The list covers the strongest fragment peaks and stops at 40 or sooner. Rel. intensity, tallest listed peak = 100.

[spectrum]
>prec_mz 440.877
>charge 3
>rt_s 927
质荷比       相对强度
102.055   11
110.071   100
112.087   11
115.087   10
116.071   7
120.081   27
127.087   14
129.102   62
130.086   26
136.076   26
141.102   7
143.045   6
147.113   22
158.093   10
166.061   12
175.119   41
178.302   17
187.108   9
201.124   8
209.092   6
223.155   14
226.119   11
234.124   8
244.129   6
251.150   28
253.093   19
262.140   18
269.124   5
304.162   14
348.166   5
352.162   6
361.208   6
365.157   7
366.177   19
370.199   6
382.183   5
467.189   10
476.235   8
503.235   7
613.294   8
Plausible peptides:
1) NDDIHLHDVDK (99%)
Modifications: none | Formula: C55H85N17O21 | Calculated mass: 1319.6106 Da | Share of listed intensity explained: 46% | Backbone bonds with an ion: 5 of 10 | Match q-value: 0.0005 | Neutral mass: 1319.609 Da | Residues the ladder does not order: N1-L6
Peak assignments: imm H = 110.07 | y1-H2O = 129.10 | y1-NH3 = 130.09 | y1 = 147.11 | y2-H2O = 244.13 | y2 = 262.14 | internal HDV = 352.16 | y3 = 361.21 | internal DIH = 366.18 | internal HDVD = 467.19 | y4 = 476.24 | internal HLHD = 503.24 | y5 = 613.29

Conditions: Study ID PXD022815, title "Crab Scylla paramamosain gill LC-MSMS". The material is from Scylla paramamosain. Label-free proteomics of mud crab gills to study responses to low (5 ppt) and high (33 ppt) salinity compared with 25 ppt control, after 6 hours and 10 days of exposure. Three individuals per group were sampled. Cleaved with trypsin. MS2 spectra: HCD, acquired on Orbitrap Fusion Lumos.